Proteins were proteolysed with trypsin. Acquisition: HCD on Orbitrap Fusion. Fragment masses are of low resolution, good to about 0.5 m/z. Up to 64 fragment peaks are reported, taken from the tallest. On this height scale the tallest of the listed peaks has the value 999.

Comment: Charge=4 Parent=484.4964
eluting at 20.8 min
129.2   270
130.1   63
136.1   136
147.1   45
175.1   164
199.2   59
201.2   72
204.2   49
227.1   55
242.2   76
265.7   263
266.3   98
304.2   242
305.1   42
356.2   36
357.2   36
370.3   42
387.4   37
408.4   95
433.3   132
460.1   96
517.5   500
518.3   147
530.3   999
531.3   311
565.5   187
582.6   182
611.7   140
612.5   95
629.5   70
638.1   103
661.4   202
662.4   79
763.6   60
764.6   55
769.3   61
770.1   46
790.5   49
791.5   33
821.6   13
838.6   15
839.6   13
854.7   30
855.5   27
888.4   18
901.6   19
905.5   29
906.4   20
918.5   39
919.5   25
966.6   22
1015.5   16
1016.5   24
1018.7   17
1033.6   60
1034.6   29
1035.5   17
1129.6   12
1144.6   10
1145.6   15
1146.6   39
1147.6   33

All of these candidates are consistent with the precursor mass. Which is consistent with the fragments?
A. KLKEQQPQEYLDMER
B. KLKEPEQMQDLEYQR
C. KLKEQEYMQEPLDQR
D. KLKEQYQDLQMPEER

Candidate D: KLKEQYQDLQMPEER.

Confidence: very strong
Annotation: 530.3 y4, 517.5 b8 2+, 531.3 y4 isotope, 265.7 y4 2+, 304.2 y2, 661.4 y5, 175.1 y1, 136.1 immonium Y, 433.3 y3, 638.1 b10 2+, 460.1 b7 2+, 662.4 y5 isotope, 242.2 b2, 1033.6 b8, 790.5 b6, 370.3 b3, 918.5 b7, 1146.6 b9, 1147.6 b9 isotope, 1034.6 b8 isotope, 919.5 b7 isotope, 1016.5 b8-NH3, 1145.6 y9